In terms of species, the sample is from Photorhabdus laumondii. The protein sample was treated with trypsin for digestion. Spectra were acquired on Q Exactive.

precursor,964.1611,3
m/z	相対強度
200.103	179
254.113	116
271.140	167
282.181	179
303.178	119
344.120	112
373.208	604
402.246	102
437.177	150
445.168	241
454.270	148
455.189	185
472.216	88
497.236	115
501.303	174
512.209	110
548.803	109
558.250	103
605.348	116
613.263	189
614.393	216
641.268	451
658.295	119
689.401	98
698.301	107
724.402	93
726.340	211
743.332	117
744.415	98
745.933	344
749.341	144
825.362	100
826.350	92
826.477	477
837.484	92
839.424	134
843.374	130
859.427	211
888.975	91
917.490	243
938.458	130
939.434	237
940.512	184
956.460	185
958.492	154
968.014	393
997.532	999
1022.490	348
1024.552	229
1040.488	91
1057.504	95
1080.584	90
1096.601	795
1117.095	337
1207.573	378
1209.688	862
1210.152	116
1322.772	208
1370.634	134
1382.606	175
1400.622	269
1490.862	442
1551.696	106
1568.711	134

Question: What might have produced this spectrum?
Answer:
1) QAASNWGQITGGGGDPAIIVGNPDLKPEK	firm

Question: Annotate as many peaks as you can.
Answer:
ion	m/z
b2	200.103
b3-NH3	254.113
b3	271.140
internal PAI	282.181
y3	373.208
internal PDLK	454.270
b5-NH3	455.189
b5	472.216
y4	501.303
y10(2+)	548.803
y11(2+)	605.348
y5	614.393
b6-NH3	641.268
b6	658.295
y14(2+)	745.933
b8-H2O	825.362
b8-NH3	826.350
b8	843.374
y18(2+)	888.975
y19(2+)	917.490
b9-H2O	938.458
b9-NH3	939.434
y8	940.512
b9	956.460
precursor-NH3(3+)	958.492
y20(2+)	968.014
y9	997.532
y21(2+)	1024.552
b10-NH3	1040.488
b10	1057.504
y10	1096.601
y23(2+)	1117.095
y11	1209.688
y12	1322.772
b15-H2O	1382.606
b15	1400.622
y14	1490.862
b17-NH3	1551.696
b17	1568.711

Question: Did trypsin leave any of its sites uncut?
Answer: Zero missed sites.

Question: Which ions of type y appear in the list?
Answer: y3, y4, y5, y8, y9, y10, y11, y12, y14, y18, y19, y20, y21 and y23.

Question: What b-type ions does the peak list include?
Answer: b2, b3, b5, b6, b8, b9, b10, b15 and b17.